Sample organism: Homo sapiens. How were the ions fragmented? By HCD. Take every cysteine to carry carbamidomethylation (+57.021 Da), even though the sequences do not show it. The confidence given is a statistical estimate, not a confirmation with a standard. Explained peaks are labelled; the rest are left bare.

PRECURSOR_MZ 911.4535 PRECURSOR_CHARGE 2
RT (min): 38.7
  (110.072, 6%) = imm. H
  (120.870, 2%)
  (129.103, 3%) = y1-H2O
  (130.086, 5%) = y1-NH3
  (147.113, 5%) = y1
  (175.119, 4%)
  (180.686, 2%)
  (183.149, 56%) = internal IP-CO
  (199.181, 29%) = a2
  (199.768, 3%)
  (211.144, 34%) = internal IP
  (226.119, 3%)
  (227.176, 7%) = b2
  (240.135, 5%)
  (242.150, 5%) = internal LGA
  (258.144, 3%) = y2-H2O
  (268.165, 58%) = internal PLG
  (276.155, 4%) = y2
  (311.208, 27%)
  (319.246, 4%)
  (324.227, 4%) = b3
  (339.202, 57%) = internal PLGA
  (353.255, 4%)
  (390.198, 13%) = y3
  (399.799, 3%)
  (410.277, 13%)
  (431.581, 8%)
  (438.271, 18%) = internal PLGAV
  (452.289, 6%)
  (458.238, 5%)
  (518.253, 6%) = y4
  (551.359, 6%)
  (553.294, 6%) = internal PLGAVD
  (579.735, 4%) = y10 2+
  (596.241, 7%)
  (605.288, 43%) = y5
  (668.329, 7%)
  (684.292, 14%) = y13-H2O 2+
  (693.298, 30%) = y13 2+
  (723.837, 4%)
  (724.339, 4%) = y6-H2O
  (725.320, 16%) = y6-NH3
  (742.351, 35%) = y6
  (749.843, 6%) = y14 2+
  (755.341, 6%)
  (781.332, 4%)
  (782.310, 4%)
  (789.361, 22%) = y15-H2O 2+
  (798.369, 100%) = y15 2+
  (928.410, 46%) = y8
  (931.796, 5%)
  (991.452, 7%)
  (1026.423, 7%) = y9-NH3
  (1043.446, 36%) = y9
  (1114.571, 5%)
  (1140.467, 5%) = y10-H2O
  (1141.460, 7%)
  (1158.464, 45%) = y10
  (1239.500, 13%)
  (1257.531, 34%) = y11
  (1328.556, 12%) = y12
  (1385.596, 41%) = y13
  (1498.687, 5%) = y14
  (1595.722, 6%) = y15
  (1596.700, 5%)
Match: LIPLGAVDDGEHSQNEK - 99%
Modified residues: none; Chemical formula: C77H124N22O29; Calculated monoisotopic mass: 1820.8905 Da; Mass error: +1.1 ppm; Organism: Homo sapiens; Stretches of unproven order: G10-E11